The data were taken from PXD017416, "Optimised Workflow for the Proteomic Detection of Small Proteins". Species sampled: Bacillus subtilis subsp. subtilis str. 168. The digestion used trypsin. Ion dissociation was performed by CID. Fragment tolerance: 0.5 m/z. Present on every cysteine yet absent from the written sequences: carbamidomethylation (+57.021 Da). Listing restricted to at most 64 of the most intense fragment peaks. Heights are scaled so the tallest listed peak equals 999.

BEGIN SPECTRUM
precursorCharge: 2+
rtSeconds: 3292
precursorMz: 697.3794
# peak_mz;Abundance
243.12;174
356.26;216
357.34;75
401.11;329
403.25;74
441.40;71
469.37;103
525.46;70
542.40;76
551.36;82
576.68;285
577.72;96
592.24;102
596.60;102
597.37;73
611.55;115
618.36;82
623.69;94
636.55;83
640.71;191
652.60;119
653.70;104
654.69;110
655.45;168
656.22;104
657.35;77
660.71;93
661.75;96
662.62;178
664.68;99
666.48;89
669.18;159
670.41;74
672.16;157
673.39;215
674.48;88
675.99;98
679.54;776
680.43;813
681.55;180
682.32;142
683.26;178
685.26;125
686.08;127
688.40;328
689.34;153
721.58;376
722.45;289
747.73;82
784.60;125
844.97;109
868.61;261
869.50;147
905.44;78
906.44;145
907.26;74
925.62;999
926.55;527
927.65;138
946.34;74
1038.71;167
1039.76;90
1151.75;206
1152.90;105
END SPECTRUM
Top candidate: IQ(deam)LIGFGNFEVR (98%)
Modified residues: deamidation on Q2
Formula: C65H100N16O18
Mass error: +2.9 ppm
Backbone bonds with an ion: 7 of 11
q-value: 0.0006
Order not shown by the fragments: I1-Q2, N8-F9, E10-R12
Labelled peaks: 243.12 -> b2, 356.26 -> b3, 357.34 -> b3 iso1, 403.25 -> y3, 441.40 -> a4, 469.37 -> b4, 576.68 -> y10 2+, 655.45 -> b6-H2O, 664.68 -> y5, 673.39 -> b6, 674.48 -> b6 iso1, 688.40 -> precursor-H2O 2+, 721.58 -> y6, 868.61 -> y7, 869.50 -> y7 iso1, 925.62 -> y8, 926.55 -> y8 iso1, 1038.71 -> y9, 1039.76 -> y9 iso1, 1151.75 -> y10, 1152.90 -> y10 iso1